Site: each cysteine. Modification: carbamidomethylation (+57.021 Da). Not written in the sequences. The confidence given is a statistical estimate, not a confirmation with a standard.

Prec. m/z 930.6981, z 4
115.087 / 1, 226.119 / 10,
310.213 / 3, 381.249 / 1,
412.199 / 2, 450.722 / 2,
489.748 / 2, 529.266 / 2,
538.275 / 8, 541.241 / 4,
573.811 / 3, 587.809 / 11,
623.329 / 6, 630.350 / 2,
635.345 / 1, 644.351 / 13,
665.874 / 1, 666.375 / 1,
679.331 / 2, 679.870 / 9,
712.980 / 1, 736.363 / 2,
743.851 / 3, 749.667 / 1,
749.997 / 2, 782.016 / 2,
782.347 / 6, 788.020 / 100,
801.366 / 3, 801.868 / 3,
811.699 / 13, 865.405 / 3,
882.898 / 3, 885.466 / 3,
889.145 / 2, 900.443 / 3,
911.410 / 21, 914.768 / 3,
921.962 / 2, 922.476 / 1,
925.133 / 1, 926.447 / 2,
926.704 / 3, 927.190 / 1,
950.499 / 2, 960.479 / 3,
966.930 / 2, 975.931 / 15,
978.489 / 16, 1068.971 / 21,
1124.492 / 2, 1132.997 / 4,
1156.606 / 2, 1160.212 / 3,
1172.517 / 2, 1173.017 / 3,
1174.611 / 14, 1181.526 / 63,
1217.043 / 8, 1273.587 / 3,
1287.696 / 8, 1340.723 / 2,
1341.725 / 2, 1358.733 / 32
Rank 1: ELDALGHELPVLAPQWEGYDELQTDGNRSSHSR
Conf.: 99%
PTMs: none | Calculated mass: 3718.7612 Da | Bonds covered: 16 of 32 | Neutral mass: 3718.763 Da
Peak assignments: y20(3+) = 788.020; y20(2+) = 1181.526; b13 = 1358.733; y18(2+) = 1068.971; y16(2+) = 911.410; b9 = 978.489; y17(2+) = 975.931; b11 = 1174.611; y21(3+) = 811.699; b12(2+) = 644.351; b11(2+) = 587.809; int. PQ = 226.119; b13(2+) = 679.870; b12 = 1287.696; y21(2+) = 1217.043; b10(2+) = 538.275; int. PQWE = 541.241; y19(2+) = 1132.997; y22(2+) = 1273.587; y14(2+)+i = 801.868; y8 = 900.443; b16(2+) = 885.466; b8 = 865.405; y13(2+) = 743.851; y15(2+) = 882.898; b9-18 = 960.479; int. LPV = 310.213; y14(2+) = 801.366; y20-17(2+) = 1173.017; y24(3+) = 914.768; p-17(4+)+i = 926.704; p-17(4+) = 926.447; y19-17(2+) = 1124.492; b9(2+) = 489.748; int. PQW = 412.199; b13-18 = 1340.723; b13-18+i = 1341.725; y12(2+) = 679.331; y8(2+) = 450.722; b11-18 = 1156.606; y20-18(2+) = 1172.517; a9 = 950.499; y17-18(2+) = 966.930; b10-18(2+) = 529.266; b7 = 736.363; int. PVLA = 381.249; y18(3+) = 712.980; b12-18(2+) = 635.345

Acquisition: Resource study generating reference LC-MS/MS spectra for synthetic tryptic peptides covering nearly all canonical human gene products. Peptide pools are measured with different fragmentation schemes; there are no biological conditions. Fragmented using HCD. The peptides are synthetic standards.